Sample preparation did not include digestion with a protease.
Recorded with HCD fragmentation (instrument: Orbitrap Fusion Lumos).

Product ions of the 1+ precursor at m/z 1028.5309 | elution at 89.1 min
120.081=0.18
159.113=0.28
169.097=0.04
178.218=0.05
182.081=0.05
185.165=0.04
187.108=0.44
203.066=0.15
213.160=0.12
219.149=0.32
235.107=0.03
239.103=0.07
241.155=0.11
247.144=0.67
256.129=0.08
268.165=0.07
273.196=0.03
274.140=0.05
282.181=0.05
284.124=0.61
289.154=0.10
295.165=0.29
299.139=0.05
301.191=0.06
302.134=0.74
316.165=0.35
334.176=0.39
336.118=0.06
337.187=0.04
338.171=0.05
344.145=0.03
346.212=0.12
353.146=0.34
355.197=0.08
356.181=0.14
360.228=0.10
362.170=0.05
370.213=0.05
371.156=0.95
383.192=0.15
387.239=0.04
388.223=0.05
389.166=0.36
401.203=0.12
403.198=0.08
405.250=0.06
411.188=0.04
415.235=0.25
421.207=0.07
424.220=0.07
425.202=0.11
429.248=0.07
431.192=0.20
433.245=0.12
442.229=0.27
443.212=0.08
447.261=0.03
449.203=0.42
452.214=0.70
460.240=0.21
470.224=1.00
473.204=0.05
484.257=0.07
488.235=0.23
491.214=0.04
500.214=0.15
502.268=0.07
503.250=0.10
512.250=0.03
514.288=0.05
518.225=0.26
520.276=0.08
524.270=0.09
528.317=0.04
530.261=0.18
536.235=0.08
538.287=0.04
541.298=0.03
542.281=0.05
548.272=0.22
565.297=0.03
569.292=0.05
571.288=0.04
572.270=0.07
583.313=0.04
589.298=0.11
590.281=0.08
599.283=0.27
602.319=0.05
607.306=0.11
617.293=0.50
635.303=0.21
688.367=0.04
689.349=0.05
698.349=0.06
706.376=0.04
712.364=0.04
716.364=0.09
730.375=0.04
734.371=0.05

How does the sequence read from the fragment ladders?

The precursor's neutral mass is 1027.524 Da, given m/z 1028.5309 and charge 1+.

y series read C-terminus first; origin at water plus a proton (19.018):
y1 182.081: +163.063 = Y
y2 295.165: +113.084 = L/I
y4 541.298: +246.133 = perhaps F + V (order unknown)
The gap from the last y ion to the whole peptide (MH+) is 487.23, which corresponds to a gap, not read here

Series: b; read from: N-terminus; start: a proton (1.007):
b2 187.108: +186.101 = perhaps S + V (order unknown)
b3 302.134: +115.026 = D
b4 389.166: +87.032 = S
b5 488.235: +99.069 = V
b6 635.303: +147.068 = F
b7 734.371: +99.068 = V
End of the b ladder to MH+ - H2O: 276.15 = perhaps L/I + Y (order unknown)

What the steps support is <186.101>DSVFVLY; they leave the rest open. L stands for leucine or isoleucine, which have the same mass.

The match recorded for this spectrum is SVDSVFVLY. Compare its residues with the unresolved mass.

The gap of 186.101 is SV, calculated 186.100.
The whole peptide comes to 1027.523 Da, against 1027.524 measured.

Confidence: very strong
Ion assignments: y1 +Y (182.081), y2 +L (295.165), y4 +FV (541.298), b2 +SV (187.108), b3 +D (302.134), b4 +S (389.166), b5 +V (488.235), b6 +F (635.303), b7 +V (734.371), b4-H2O (371.156), b5-H2O (470.224), b6-H2O (617.293), b7-H2O (716.364), a2 (159.113), a3 (274.140), a5 (460.240), a6 (607.306), a7 (706.376), int. SVF-H2O (316.165), int. SVF (334.176), int. VFV (346.212), int. FVL (360.228), int. VDSV (401.203), int. SVFV (433.245), int. DSVF (449.203), imm F (120.081)